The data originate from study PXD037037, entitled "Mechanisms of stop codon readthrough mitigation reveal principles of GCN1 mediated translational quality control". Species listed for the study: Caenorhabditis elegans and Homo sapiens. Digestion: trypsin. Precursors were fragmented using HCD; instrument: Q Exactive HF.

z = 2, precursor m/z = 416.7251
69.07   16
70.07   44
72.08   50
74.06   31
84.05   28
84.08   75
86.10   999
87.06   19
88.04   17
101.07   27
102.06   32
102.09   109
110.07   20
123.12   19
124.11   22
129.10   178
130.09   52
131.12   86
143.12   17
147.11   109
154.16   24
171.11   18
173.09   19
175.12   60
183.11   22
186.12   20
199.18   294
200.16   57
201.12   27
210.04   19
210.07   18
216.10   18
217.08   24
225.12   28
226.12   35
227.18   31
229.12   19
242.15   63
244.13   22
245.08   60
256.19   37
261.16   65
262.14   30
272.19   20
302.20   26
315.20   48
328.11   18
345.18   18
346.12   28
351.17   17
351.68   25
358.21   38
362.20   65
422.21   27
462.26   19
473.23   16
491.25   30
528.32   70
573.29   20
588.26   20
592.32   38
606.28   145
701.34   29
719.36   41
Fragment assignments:
* 86.10 = imm(L/I)
* 199.18 = a2
* 129.10 = y1-18
* 606.28 = y5
* 147.11 = y1
* 84.08 = imm(K-17)
* 261.16 = y2
* 362.20 = y3
* 245.08 = internal DE
* 130.09 = y1-17
* 719.36 = y6
* 102.06 = imm(E)
* 74.06 = imm(T)
* 227.18 = b2
* 491.25 = y4
* 701.34 = y6-18
* 84.05 = imm(E-18)
* 346.12 = internal DET
* 201.12 = internal ID-28
* 217.08 = internal DE-28
* 244.13 = y2-17
* 588.26 = y5-18
* 229.12 = internal ID
* 87.06 = imm(N)
* 345.18 = y3-17
* 216.10 = internal TN
* 328.11 = internal DET-18
* 88.04 = imm(D)
* 473.23 = y4-18
Match: LIDETNK - near certain
Modifications: none
Formula: C35H61N9O14
Theoretical neutral mass: 831.4338 Da
Explained intensity: 67%
Cleavages seen: 6 of 6
Source protein: Intermediate filament protein ifa-1 (ifa-1, P90901)
Taxon: Caenorhabditis elegans
Precursor neutral mass: 831.436 Da